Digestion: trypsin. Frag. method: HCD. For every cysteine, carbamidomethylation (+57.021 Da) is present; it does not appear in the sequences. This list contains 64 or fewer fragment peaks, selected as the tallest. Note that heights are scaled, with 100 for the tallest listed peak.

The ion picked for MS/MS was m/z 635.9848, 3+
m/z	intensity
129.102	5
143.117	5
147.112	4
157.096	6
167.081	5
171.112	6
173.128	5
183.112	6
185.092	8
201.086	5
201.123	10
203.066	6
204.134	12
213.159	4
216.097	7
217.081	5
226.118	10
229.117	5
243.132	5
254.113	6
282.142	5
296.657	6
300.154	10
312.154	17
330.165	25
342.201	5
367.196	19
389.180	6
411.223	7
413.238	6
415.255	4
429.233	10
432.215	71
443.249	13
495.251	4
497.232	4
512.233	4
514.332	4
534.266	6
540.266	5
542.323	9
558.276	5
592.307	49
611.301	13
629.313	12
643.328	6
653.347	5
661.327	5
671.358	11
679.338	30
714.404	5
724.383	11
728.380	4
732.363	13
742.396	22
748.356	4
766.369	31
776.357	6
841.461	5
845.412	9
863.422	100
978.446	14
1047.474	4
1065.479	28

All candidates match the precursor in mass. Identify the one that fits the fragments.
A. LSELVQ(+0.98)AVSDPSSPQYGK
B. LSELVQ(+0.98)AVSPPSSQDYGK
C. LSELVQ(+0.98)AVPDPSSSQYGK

The peptide is LSELVQ(+0.98)AVSDPSSPQYGK (A). Ion matches (b and y): 18 for A, 13 for B and 13 for C.

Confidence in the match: very strong
Peak assignments:
| m/z | ion |
|---|---|
| 147.112 | y1 +K |
| 204.134 | y2 +G |
| 367.196 | y3 +Y |
| 495.251 | y4 +Q |
| 592.307 | y5 +P |
| 296.657 | y5 2+ |
| 679.338 | y6 +S |
| 766.369 | y7 +S |
| 863.422 | y8 +P |
| 432.215 | y8 2+ |
| 978.446 | y9 +D |
| 1065.479 | y10 +S |
| 201.123 | b2 +LS |
| 330.165 | b3 +E |
| 443.249 | b4 +L |
| 671.358 | b6 +VQ(+0.98) |
| 742.396 | b7 +A |
| 841.461 | b8 +V |
| 129.102 | y1-H2O |
| 661.327 | y6-H2O |
| 748.356 | y7-H2O |
| 845.412 | y8-H2O |
| 1047.474 | y10-H2O |
| 183.112 | b2-H2O |
| 312.154 | b3-H2O |
| 653.347 | b6-H2O |
| 724.383 | b7-H2O |
| 173.128 | a2 |
| 415.255 | a4 |
| 714.404 | a7 |
| 143.117 | int(AV-CO) |
| 157.096 | int(PS-CO) |
| 167.081 | int(PS-H2O) |
| 171.112 | int(AV) |
| 185.092 | int(PS) |
| 201.086 | int(Q(+0.98)A) |
| 203.066 | int(SD) |
| 213.159 | int(LV) |
| 217.081 | int(SE) |
| 226.118 | int(PQ) |
| 229.117 | int(VQ(+0.98)) |
| 243.132 | int(EL) |
| 300.154 | int(VQ(+0.98)A) |
| 342.201 | int(ELV) |
| 389.180 | int(PQY) |
| 413.238 | int(LVQ(+0.98)A) |
| 429.233 | int(SELV) |
| 497.232 | int(PSSPQ) |